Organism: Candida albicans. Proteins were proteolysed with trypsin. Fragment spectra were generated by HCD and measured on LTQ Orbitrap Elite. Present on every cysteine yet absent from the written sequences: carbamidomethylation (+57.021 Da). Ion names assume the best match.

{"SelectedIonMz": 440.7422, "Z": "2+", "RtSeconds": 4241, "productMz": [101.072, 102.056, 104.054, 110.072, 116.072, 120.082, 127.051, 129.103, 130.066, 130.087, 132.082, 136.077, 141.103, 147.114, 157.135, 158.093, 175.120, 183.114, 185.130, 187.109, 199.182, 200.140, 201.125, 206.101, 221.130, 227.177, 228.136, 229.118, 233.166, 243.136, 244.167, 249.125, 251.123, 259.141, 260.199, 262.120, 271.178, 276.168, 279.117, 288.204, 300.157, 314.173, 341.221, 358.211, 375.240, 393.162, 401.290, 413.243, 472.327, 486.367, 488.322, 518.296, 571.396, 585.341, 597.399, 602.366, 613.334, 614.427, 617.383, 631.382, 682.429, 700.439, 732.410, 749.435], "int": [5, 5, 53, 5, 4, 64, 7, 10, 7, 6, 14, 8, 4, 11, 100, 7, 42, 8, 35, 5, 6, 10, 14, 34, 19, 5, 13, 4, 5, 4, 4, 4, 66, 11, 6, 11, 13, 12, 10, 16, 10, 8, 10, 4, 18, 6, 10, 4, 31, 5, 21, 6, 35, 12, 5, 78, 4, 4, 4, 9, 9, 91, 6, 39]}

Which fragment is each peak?
175.120  y1+
276.168  y2+
375.240  y3+
488.322  y4+
602.366  y5+
749.435  y6+
279.117  b2+
393.162  b3+
158.093  y1-NH3+
259.141  y2-NH3+
358.211  y3-NH3+
585.341  y5-NH3+
732.410  y6-NH3+
251.123  a2+
183.114  int(VT-H2O)
200.140  int(NL-CO)
201.125  int(VT)
228.136  int(NL)
262.120  int(FN)
104.054  imm. M
120.082  imm. F

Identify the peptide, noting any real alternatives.
MFNLVTR - high, 99%

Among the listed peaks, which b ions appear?
b2 and b3.

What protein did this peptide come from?
Signal peptidase subunit 3 (SPC3, Q5AL47), residues 1 to 7.